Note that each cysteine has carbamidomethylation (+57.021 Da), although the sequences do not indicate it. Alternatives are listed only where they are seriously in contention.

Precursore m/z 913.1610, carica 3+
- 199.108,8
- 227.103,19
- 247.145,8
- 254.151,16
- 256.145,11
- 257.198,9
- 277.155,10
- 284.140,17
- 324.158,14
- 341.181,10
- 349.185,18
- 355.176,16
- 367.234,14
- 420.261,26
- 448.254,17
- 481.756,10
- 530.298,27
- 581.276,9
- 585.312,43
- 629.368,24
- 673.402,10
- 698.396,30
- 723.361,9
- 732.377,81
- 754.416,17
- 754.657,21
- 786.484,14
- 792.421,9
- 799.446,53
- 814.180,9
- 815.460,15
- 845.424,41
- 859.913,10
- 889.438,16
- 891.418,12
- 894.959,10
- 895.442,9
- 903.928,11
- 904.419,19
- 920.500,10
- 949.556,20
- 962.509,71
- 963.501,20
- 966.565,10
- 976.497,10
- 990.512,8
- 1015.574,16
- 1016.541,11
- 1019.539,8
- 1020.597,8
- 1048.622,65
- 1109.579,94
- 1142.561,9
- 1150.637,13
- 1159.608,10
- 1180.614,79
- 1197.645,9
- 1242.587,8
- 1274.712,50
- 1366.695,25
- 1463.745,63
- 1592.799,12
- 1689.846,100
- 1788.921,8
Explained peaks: {"y3 +SSR": 349.185, "y4 +V": 448.254, "y5 +H": 585.312, "y6 +L": 698.396, "y7 +T": 799.446, "y8 +Y": 962.509, "y8++": 481.756, "y9 +F": 1109.579, "y10 +A": 1180.614, "y11 +W": 1366.695, "y12 +P": 1463.745, "y12++": 732.377, "y13 +E": 1592.799, "y14 +P": 1689.846, "y14++": 845.424, "y15 +V": 1788.921, "y15++": 894.959, "y16++ +Y": 976.497, "y20++": 1159.608, "b2 +KK": 257.198, "b3 +Y": 420.261, "b6 +PGV": 673.402, "b7 +I": 786.484, "b8 +Y": 949.556, "b9 +V": 1048.622, "b11 +PE": 1274.712, "internal-PE-CO": 199.108, "internal-PE": 227.103, "internal-PGV": 254.151, "internal-PW-CO": 256.145, "internal-IY": 277.155, "internal-PW": 284.140, "internal-PEP": 324.158, "internal-PWA": 355.176, "internal-PGVI": 367.234, "internal-PGVIY": 530.298, "internal-PEPWA": 581.276, "internal-PGVIYV": 629.368}
Call: KKYPGVIYVPEPWAFYTLHVSSR (prob. 99%)
Modifications: none
Chemical formula: C133H193N31O32
Theoretical neutral mass: 2736.4428 Da
Error: +6.7 ppm
Cleavages seen: 17 of 22
Protein match: Ceroid-lipofuscinosis neuronal protein 6 (CLN6, Q9NWW5)
Neutral mass: 2736.461 Da
Order not fixed by the main ion series: P4-V6, S21-R23

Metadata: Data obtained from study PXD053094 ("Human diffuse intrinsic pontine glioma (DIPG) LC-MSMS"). Sample organism: Homo sapiens. Digestion was done with trypsin. Precursors were fragmented using HCD; instrument: Q Exactive HF.